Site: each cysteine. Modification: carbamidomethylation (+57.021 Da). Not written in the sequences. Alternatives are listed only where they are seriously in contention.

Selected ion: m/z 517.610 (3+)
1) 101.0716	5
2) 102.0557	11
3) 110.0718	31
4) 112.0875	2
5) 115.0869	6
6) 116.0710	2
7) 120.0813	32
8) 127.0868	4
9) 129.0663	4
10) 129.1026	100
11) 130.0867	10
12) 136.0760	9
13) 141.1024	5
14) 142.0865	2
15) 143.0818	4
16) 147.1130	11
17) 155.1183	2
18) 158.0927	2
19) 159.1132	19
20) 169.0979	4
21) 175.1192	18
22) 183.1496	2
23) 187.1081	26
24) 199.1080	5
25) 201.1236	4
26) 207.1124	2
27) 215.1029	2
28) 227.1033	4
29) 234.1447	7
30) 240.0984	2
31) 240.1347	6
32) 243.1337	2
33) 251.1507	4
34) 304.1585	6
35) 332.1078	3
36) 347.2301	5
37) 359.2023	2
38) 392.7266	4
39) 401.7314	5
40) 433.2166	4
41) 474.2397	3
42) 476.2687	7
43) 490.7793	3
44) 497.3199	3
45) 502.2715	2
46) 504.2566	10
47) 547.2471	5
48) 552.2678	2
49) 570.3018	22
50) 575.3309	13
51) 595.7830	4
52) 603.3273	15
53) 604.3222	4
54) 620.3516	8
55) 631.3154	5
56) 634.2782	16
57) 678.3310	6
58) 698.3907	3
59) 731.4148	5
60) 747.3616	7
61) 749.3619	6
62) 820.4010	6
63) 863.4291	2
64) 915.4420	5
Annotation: 147.1130 [y1 +K]; 234.1447 [y2 +S]; 347.2301 [y3 +L]; 476.2687 [y4 +E]; 678.3310 [y6 +SD]; 749.3619 [y7 +A]; 820.4010 [y8 +A]; 433.2166 [b3 +FRE]; 504.2566 [b4 +A]; 603.3273 [b5 +V]; 731.4148 [b6 +K]; 401.7314 [b7(2+) +A]; 129.1026 [y1-H2O]; 130.0867 [y1-NH3]; 392.7266 [b7-H2O(2+)]; 575.3309 [a5]; 332.1078 [SDE internal]; 102.0557 [imm(E)]; 112.0875 [imm(R-NH3)]; 120.0813 [imm(F)]
First choice: FREAVKAASDELSK
Posterior probability: 99%
Modified residues: none
Formula: C67H111N19O23
Monoisotopic mass: 1549.8100 Da
Share of listed intensity explained: 48%
Cleavages seen: 10 of 13
From protein: Vinculin (VCL, P18206)
Position in protein: 779-792
Observed mass: 1549.808 Da
Another precursor seems to contribute: DVFSSTGCKPNPSR (3+, m/z 517.91): 175.1192 [y1]; 215.1029 [b2]; 359.2023 [y3]; 570.3018 [y5]; 698.3907 [y6]; 915.4420 [y8]

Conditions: The sample derives from Homo sapiens. Sample conditions: material: peripheral blood mononuclear cells; treatment: untreated control; extract: cytoplasmic proteins; method: LC-MS/MS, Q Exactive. Digestion of the proteins employed trypsin. Fragmentation was carried out by HCD.